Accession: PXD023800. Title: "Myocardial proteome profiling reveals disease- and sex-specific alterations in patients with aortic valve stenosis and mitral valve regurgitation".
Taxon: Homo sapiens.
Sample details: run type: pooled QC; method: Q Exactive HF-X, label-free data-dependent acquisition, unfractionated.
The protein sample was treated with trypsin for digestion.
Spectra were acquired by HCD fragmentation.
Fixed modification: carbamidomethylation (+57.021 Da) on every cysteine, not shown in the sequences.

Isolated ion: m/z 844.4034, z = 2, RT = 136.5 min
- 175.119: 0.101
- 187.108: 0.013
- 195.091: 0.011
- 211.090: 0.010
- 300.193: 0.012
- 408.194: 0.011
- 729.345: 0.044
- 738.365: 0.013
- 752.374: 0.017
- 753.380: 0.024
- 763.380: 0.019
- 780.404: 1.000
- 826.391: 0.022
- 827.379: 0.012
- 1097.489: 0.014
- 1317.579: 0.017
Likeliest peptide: SVIAGYTAM[Oxidation]LCCAVR
Confidence: 90%
Formula: C70H118N20O22S3
Intensity explained: 12%
Protein match: Myosin-binding protein C, cardiac-type (MYBPC3, Q14896)
Location: 1191-1205
Organism: Homo sapiens
Observed mass: 1686.792 Da
Peak assignments:
| m/z | ion |
|---|---|
| 175.119 | y1 |
| 1097.489 | y9 |
| 1317.579 | y11 |
| 187.108 | b2 |
| 300.193 | b3 |